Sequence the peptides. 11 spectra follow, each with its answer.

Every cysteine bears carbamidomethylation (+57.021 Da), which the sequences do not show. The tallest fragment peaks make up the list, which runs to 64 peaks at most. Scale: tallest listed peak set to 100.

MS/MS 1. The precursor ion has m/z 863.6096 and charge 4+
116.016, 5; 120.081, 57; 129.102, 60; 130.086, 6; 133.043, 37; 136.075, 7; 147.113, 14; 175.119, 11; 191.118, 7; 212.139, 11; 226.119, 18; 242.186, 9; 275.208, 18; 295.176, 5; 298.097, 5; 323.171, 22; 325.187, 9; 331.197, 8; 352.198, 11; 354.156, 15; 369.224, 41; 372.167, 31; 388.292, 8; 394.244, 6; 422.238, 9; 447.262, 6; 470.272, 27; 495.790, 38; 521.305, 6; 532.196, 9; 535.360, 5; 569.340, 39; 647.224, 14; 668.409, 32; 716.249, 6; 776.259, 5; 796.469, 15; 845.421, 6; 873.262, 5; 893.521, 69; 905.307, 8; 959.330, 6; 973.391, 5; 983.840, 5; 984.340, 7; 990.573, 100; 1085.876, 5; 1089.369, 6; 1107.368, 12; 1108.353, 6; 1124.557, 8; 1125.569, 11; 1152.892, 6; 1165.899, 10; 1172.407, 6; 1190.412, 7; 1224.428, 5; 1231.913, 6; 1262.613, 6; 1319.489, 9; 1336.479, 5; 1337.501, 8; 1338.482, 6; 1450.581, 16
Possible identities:
1. SFHCDEESDCPDRSDEFGCMPPQVVTPPR | 0.99
PTMs: only the fixed ones; Chemical formula: C142H211N41O52S4; Cleavages seen: 16 of 28
Assignments:
| m/z | ion |
|---|---|
| 175.119 | y1 |
| 369.224 | y3 |
| 470.272 | y4 |
| 569.340 | y5 |
| 668.409 | y6 |
| 796.469 | y7 |
| 893.521 | y8 |
| 447.262 | y8²⁺ |
| 990.573 | y9 |
| 495.790 | y9²⁺ |
| 372.167 | b3 |
| 532.196 | b4 |
| 647.224 | b5 |
| 776.259 | b6 |
| 905.307 | b7 |
| 1107.368 | b9 |
| 983.840 | b16²⁺ |
| 1165.899 | b19²⁺ |
| 352.198 | y3-NH3 |
| 354.156 | b3-H2O |
| 226.119 | internal PQ |
| 298.097 | internal HC |
| 323.171 | internal PPQ |
| 325.187 | internal PQV |
| 422.238 | internal PPQV |
| 521.305 | internal PPQVV |
| 120.081 | imm. F |
| 133.043 | imm. C(cam) |
| 984.340 | b16²⁺+i |

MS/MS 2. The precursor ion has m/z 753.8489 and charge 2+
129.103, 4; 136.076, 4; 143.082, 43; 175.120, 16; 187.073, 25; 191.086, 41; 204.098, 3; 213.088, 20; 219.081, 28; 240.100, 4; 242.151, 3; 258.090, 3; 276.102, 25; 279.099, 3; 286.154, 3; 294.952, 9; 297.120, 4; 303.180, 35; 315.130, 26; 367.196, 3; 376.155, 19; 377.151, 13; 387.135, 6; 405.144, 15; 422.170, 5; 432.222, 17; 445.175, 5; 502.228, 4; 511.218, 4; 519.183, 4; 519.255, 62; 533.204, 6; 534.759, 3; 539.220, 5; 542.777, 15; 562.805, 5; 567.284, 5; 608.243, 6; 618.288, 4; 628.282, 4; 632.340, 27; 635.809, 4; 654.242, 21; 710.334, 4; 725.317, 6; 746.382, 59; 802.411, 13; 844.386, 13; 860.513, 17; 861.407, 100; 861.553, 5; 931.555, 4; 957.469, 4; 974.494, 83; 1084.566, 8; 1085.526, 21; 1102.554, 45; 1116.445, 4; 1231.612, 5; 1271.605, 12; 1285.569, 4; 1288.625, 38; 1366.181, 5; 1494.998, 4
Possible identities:
1. SMGEQLDNLSEQR | 0.99
PTMs: none; Chemical formula: C59H99N19O25S; Cleavages seen: 12 of 12
Assignments:
| m/z | ion |
|---|---|
| 175.120 | y1 |
| 303.180 | y2 |
| 432.222 | y3 |
| 519.255 | y4 |
| 632.340 | y5 |
| 746.382 | y6 |
| 861.407 | y7 |
| 974.494 | y8 |
| 1102.554 | y9 |
| 1288.625 | y11 |
| 710.334 | y12²⁺ |
| 219.081 | b2 |
| 276.102 | b3 |
| 405.144 | b4 |
| 533.204 | b5 |
| 286.154 | y2-NH3 |
| 502.228 | y4-NH3 |
| 844.386 | y7-NH3 |
| 957.469 | y8-NH3 |
| 1085.526 | y9-NH3 |
| 542.777 | y9-H2O²⁺ |
| 635.809 | y11-H2O²⁺ |
| 258.090 | b3-H2O |
| 387.135 | b4-H2O |
| 628.282 | b6-H2O |
| 191.086 | a2 |
| 377.151 | a4 |
| 187.073 | internal GE |
| 242.151 | internal QL |
| 297.120 | internal GEQ-H2O |
| 315.130 | internal GEQ |

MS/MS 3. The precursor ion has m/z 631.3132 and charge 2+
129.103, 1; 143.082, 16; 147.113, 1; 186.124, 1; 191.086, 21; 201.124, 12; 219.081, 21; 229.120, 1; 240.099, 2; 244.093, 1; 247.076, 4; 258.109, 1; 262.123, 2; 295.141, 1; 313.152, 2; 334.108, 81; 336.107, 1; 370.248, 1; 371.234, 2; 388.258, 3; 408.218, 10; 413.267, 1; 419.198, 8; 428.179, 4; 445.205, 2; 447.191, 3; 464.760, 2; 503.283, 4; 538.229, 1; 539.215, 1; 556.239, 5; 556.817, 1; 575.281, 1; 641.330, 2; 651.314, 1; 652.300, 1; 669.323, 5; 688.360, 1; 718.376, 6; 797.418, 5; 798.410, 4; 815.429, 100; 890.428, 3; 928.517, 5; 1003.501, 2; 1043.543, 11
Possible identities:
1. SMDIPSQDQLK | 0.99
PTMs: none; Chemical formula: C52H88N14O20S; Cleavages seen: 7 of 10
Assignments:
| m/z | ion |
|---|---|
| 147.113 | y1 |
| 388.258 | y3 |
| 503.283 | y4 |
| 718.376 | y6 |
| 815.429 | y7 |
| 408.218 | y7²⁺ |
| 928.517 | y8 |
| 464.760 | y8²⁺ |
| 1043.543 | y9 |
| 219.081 | b2 |
| 334.108 | b3 |
| 447.191 | b4 |
| 129.103 | y1-H2O |
| 370.248 | y3-H2O |
| 371.234 | y3-NH3 |
| 797.418 | y7-H2O |
| 798.410 | y7-NH3 |
| 191.086 | a2 |
| 419.198 | a4 |
| 201.124 | internal DI-CO |
| 229.120 | internal DI |
| 244.093 | internal QD |
| 247.076 | internal MD |
| 295.141 | internal PSQ-H2O |
| 313.152 | internal PSQ |
| 428.179 | internal PSQD |
| 556.239 | internal PSQDQ |
| 669.323 | internal PSQDQL |

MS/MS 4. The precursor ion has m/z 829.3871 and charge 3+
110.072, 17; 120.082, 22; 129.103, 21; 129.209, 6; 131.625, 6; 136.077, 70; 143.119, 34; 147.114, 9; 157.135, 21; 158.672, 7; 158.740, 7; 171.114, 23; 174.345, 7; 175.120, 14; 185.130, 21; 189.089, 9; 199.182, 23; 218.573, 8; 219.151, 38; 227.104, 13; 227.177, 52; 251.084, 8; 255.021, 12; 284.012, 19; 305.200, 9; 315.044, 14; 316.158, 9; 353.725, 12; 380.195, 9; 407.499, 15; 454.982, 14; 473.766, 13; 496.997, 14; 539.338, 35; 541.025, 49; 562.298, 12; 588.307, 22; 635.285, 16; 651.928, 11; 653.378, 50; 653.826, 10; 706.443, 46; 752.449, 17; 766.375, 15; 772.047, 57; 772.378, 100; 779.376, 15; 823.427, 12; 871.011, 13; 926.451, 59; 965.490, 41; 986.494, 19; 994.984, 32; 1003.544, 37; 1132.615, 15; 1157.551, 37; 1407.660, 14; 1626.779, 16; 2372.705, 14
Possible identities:
1. GDPEVHPQSEDYWGHVNPIGPR | 0.90
PTMs: none; Chemical formula: C110H156N32O35; Cleavages seen: 10 of 21
Assignments:
| m/z | ion |
|---|---|
| 175.120 | y1 |
| 539.338 | y5 |
| 653.378 | y6 |
| 752.449 | y7 |
| 473.766 | y9²⁺ |
| 1132.615 | y10 |
| 1626.779 | y14 |
| 926.451 | y16²⁺ |
| 994.984 | y17²⁺ |
| 1157.551 | y20²⁺ |
| 772.047 | y20³⁺ |
| 635.285 | b6 |
| 110.072 | imm. H |
| 136.077 | imm. Y |
| 772.378 | y20³⁺+i |

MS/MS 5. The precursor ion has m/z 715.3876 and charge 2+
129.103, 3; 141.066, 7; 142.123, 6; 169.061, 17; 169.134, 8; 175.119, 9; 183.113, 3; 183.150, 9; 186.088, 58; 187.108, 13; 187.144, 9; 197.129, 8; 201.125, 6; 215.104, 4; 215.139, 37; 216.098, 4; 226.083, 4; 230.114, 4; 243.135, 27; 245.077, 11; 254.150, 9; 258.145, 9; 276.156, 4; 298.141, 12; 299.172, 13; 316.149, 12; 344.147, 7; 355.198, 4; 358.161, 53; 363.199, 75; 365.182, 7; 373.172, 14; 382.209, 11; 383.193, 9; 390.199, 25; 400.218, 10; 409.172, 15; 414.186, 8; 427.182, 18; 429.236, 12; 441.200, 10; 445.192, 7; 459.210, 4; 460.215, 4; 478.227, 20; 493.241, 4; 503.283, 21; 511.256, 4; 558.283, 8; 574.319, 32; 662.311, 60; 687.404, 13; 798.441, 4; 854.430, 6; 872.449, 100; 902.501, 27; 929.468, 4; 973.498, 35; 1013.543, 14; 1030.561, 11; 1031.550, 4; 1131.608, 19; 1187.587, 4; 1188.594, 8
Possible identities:
1. ANLTQSQIALNEK | 0.99
PTMs: none; Chemical formula: C60H104N18O22; Cleavages seen: 9 of 12
Assignments:
| m/z | ion |
|---|---|
| 276.156 | y2 |
| 390.199 | y3 |
| 503.283 | y4 |
| 574.319 | y5 |
| 687.404 | y6 |
| 902.501 | y8 |
| 1030.561 | y9 |
| 1131.608 | y10 |
| 186.088 | b2 |
| 299.172 | b3 |
| 400.218 | b4 |
| 129.103 | y1-H2O |
| 258.145 | y2-H2O |
| 373.172 | y3-NH3 |
| 798.441 | y7-NH3 |
| 169.061 | b2-NH3 |
| 382.209 | b4-H2O |
| 383.193 | b4-NH3 |
| 511.256 | b5-NH3 |

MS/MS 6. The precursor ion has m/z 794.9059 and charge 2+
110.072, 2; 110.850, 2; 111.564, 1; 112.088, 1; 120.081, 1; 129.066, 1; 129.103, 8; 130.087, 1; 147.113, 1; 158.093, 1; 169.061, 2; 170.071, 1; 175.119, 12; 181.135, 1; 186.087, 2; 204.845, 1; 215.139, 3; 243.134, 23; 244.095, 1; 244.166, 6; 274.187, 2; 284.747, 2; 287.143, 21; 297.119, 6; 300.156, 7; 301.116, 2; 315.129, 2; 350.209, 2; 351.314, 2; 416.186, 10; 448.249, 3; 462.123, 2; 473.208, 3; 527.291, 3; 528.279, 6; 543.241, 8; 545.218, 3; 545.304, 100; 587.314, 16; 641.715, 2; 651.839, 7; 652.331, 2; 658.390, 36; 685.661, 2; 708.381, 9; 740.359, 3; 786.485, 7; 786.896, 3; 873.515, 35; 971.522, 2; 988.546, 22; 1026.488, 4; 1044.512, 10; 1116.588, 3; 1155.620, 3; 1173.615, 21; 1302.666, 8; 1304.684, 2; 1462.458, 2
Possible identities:
1. (+42.01)-MLEGQDSKLPSSVR | 0.99
PTMs: acetylation on the N-terminus; Chemical formula: C66H113N19O24S; Cleavages seen: 12 of 13
Assignments:
| m/z | ion |
|---|---|
| 175.119 | y1 |
| 274.187 | y2 |
| 448.249 | y4 |
| 545.304 | y5 |
| 658.390 | y6 |
| 786.485 | y7 |
| 873.515 | y8 |
| 988.546 | y9 |
| 1116.588 | y10 |
| 1173.615 | y11 |
| 587.314 | y11²⁺ |
| 1302.666 | y12 |
| 651.839 | y12²⁺ |
| 708.381 | y13²⁺ |
| 287.143 | b2 |
| 416.186 | b3 |
| 473.208 | b4 |
| 1044.512 | b9 |
| 158.093 | y1-NH3 |
| 527.291 | y5-H2O |
| 528.279 | y5-NH3 |
| 971.522 | y9-NH3 |
| 1155.620 | y11-H2O |
| 1026.488 | b9-H2O |
| 186.087 | internal GQ |
| 215.139 | internal LE-CO |
| 243.134 | internal LE |
| 244.095 | internal QD |
| 297.119 | internal EGQ-H2O |
| 300.156 | internal LEG |
| 301.116 | internal GQD |
| 315.129 | internal EGQ |
| 112.088 | imm. R-NH3 |

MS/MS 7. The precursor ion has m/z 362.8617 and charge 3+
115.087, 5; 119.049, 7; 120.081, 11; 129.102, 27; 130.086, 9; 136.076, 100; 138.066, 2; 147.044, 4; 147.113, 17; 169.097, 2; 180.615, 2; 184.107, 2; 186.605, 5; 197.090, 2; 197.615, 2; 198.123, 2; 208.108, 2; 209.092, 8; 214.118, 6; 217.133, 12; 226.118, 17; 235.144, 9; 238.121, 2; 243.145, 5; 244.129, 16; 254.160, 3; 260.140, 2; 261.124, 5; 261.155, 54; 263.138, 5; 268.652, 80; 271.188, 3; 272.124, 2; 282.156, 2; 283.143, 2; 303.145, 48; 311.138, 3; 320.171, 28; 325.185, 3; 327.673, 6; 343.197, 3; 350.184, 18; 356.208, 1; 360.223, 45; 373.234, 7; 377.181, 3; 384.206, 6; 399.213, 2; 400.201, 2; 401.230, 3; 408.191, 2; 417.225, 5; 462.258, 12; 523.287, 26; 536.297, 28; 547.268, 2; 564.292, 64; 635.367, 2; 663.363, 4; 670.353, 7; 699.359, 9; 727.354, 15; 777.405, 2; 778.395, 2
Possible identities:
1. YRPFYVNK | 0.99
PTMs: none; Chemical formula: C53H75N13O12; Cleavages seen: 7 of 7
Assignments:
| m/z | ion |
|---|---|
| 147.113 | y1 |
| 261.155 | y2 |
| 360.223 | y3 |
| 180.615 | y3²⁺ |
| 523.287 | y4 |
| 670.353 | y5 |
| 384.206 | y6²⁺ |
| 462.258 | y7²⁺ |
| 320.171 | b2 |
| 417.225 | b3 |
| 564.292 | b4 |
| 727.354 | b5 |
| 129.102 | y1-H2O |
| 130.086 | y1-NH3 |
| 243.145 | y2-H2O |
| 244.129 | y2-NH3 |
| 343.197 | y3-NH3 |
| 303.145 | b2-NH3 |
| 399.213 | b3-H2O |
| 400.201 | b3-NH3 |
| 547.268 | b4-NH3 |
| 536.297 | a4 |
| 699.359 | a5 |
| 214.118 | internal VN |
| 235.144 | internal YV-CO |
| 254.160 | internal RP |
| 263.138 | internal YV |
| 283.143 | internal FY-CO |
| 311.138 | internal FY |
| 377.181 | internal YVN |
| 401.230 | internal RPF |
| 408.191 | internal PFY |
| 120.081 | imm. F |
| 136.076 | imm. Y |

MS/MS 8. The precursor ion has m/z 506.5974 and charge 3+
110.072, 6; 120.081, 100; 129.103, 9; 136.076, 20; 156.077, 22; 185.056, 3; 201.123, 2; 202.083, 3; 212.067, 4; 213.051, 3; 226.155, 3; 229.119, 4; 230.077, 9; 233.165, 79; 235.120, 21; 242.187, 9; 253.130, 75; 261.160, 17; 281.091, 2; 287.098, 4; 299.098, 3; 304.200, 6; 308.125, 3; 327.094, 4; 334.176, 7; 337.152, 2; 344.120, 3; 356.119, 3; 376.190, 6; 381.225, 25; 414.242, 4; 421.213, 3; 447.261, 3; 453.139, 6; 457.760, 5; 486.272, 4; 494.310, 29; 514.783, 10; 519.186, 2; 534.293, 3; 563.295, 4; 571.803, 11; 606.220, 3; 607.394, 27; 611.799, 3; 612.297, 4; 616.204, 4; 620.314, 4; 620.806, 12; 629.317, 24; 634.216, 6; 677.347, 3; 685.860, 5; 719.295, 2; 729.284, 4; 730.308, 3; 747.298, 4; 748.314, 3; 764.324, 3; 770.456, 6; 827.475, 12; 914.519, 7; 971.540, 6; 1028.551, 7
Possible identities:
1. FLDNGGSGYILKPH | 0.99
PTMs: none; Chemical formula: C70H104N18O20; Cleavages seen: 13 of 13
Assignments:
| m/z | ion |
|---|---|
| 156.077 | y1 |
| 253.130 | y2 |
| 381.225 | y3 |
| 494.310 | y4 |
| 607.394 | y5 |
| 304.200 | y5²⁺ |
| 770.456 | y6 |
| 827.475 | y7 |
| 414.242 | y7²⁺ |
| 914.519 | y8 |
| 457.760 | y8²⁺ |
| 971.540 | y9 |
| 486.272 | y9²⁺ |
| 1028.551 | y10 |
| 514.783 | y10²⁺ |
| 571.803 | y11²⁺ |
| 629.317 | y12²⁺ |
| 685.860 | y13²⁺ |
| 261.160 | b2 |
| 376.190 | b3 |
| 235.120 | y2-H2O |
| 563.295 | y11-NH3²⁺ |
| 620.314 | y12-H2O²⁺ |
| 620.806 | y12-NH3²⁺ |
| 677.347 | y13-NH3²⁺ |
| 730.308 | b8-H2O |
| 233.165 | a2 |
| 201.123 | internal LD-CO |
| 202.083 | internal GGS |
| 226.155 | internal KP |
| 229.119 | internal LD |
| 230.077 | internal DN |
| 242.187 | internal LK |
| 287.098 | internal DNG |
| 308.125 | internal SGY |
| 334.176 | internal GYI |
| 344.120 | internal DNGG |
| 447.261 | internal GYIL |
| 110.072 | imm. H |
| 120.081 | imm. F |
| 136.076 | imm. Y |

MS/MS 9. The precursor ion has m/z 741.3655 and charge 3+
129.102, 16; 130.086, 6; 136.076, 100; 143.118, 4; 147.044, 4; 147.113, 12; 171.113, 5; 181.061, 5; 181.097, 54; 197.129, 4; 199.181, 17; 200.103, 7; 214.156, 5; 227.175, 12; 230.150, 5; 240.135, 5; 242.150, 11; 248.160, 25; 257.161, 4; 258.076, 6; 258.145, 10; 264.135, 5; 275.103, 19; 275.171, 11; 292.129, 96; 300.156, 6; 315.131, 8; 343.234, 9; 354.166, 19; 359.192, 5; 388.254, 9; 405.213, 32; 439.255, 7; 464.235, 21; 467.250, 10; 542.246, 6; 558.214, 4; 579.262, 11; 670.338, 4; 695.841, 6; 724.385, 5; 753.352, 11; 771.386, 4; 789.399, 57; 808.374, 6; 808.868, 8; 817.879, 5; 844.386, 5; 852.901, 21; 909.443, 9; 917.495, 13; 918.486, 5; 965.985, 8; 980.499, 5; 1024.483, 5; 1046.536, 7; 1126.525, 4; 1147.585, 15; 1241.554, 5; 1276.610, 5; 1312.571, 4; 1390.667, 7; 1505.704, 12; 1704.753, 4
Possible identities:
1. YQLIAQDNETEKPIDSETK | 0.99
PTMs: none; Chemical formula: C95H152N24O37; Cleavages seen: 13 of 18
Assignments:
| m/z | ion |
|---|---|
| 147.113 | y1 |
| 248.160 | y2 |
| 464.235 | y4 |
| 579.262 | y5 |
| 789.399 | y7 |
| 917.495 | y8 |
| 1046.536 | y9 |
| 1147.585 | y10 |
| 1390.667 | y12 |
| 695.841 | y12²⁺ |
| 1505.704 | y13 |
| 753.352 | y13²⁺ |
| 852.901 | y15²⁺ |
| 909.443 | y16²⁺ |
| 965.985 | y17²⁺ |
| 292.129 | b2 |
| 405.213 | b3 |
| 129.102 | y1-H2O |
| 130.086 | y1-NH3 |
| 230.150 | y2-H2O |
| 359.192 | y3-H2O |
| 771.386 | y7-H2O |
| 808.374 | y14-H2O²⁺ |
| 808.868 | y14-NH3²⁺ |
| 844.386 | y15-NH3²⁺ |
| 275.103 | b2-NH3 |
| 264.135 | a2 |
| 199.181 | internal LI-CO |
| 200.103 | internal AQ |
| 214.156 | internal QL-CO |
| 227.175 | internal LI |
| 240.135 | internal EK-H2O |
| 242.150 | internal QL |
| 258.145 | internal EK |
| 315.131 | internal AQD |
| 542.246 | internal PIDSE |
| 136.076 | imm. Y |

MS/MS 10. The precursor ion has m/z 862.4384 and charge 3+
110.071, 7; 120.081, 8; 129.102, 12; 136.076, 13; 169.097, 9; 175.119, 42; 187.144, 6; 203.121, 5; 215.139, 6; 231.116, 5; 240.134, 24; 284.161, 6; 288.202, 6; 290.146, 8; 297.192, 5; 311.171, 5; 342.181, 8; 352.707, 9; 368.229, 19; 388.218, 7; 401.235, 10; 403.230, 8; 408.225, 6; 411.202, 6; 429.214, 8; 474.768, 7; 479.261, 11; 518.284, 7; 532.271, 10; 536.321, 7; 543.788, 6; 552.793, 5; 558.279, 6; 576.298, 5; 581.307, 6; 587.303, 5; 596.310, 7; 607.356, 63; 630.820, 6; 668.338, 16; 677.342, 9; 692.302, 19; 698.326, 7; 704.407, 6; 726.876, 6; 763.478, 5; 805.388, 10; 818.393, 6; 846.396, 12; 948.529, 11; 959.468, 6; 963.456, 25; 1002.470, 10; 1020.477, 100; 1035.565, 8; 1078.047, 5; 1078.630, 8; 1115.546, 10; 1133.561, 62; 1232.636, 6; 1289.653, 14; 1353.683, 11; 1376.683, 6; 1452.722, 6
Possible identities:
1. KPAAPAAPPFSSSSGVLGTGLCELDR | 0.99
PTMs: only the fixed ones; Chemical formula: C112H181N31O37S; Cleavages seen: 20 of 25
Assignments:
| m/z | ion |
|---|---|
| 175.119 | y1 |
| 290.146 | y2 |
| 403.230 | y3 |
| 532.271 | y4 |
| 692.302 | y5 |
| 805.388 | y6 |
| 963.456 | y8 |
| 1020.477 | y9 |
| 1133.561 | y10 |
| 1232.636 | y11 |
| 1289.653 | y12 |
| 1376.683 | y13 |
| 297.192 | b3 |
| 368.229 | b4 |
| 536.321 | b6 |
| 607.356 | b7 |
| 704.407 | b8 |
| 352.707 | b8²⁺ |
| 401.235 | b9²⁺ |
| 948.529 | b10 |
| 474.768 | b10²⁺ |
| 1035.565 | b11 |
| 518.284 | b11²⁺ |
| 1353.683 | b15 |
| 677.342 | b15²⁺ |
| 726.876 | b16²⁺ |
| 1002.470 | y9-H2O |
| 1115.546 | y10-H2O |
| 558.279 | y10-H2O²⁺ |
| 552.793 | b12-H2O²⁺ |
| 596.310 | b13-H2O²⁺ |
| 668.338 | b15-H2O²⁺ |
| 169.097 | internal PA |
| 240.134 | internal PAA |
| 311.171 | internal AAPA |
| 342.181 | internal PPF |
| 408.225 | internal PAAPA |
| 429.214 | internal PPFS |
| 479.261 | internal PAAPAA |
| 581.307 | internal PAAPPF |
| 120.081 | imm. F |

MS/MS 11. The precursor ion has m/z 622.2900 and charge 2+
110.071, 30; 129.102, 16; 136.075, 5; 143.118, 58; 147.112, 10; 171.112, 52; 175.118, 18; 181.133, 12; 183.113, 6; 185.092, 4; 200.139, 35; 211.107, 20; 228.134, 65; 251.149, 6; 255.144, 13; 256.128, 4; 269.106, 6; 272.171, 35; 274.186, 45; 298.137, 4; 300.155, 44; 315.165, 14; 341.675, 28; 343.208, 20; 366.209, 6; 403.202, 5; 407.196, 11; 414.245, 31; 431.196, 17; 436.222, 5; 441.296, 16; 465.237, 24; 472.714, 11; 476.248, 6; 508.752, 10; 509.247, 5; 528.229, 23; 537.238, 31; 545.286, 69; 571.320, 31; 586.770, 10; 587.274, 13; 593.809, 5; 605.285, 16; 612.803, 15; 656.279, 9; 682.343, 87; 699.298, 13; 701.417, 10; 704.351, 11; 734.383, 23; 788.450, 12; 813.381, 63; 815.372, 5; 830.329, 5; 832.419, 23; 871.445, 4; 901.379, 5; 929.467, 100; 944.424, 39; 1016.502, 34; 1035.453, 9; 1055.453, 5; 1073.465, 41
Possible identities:
1. AVEMMHMAAPR | 0.99
PTMs: none; Chemical formula: C51H86N16O14S3; Cleavages seen: 10 of 10
Assignments:
| m/z | ion |
|---|---|
| 175.118 | y1 |
| 272.171 | y2 |
| 343.208 | y3 |
| 414.245 | y4 |
| 545.286 | y5 |
| 682.343 | y6 |
| 341.675 | y6²⁺ |
| 813.381 | y7 |
| 407.196 | y7²⁺ |
| 944.424 | y8 |
| 472.714 | y8²⁺ |
| 1073.465 | y9 |
| 537.238 | y9²⁺ |
| 586.770 | y10²⁺ |
| 171.112 | b2 |
| 300.155 | b3 |
| 431.196 | b4 |
| 699.298 | b6 |
| 830.329 | b7 |
| 901.379 | b8 |
| 255.144 | y2-NH3 |
| 1055.453 | y9-H2O |
| 528.229 | y9-H2O²⁺ |
| 143.118 | a2 |
| 403.202 | a4 |
| 269.106 | internal MH |
| 110.071 | imm. H |
| 587.274 | y10²⁺+i |

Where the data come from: Sample origin: Homo sapiens. Method used for fragmentation: HCD.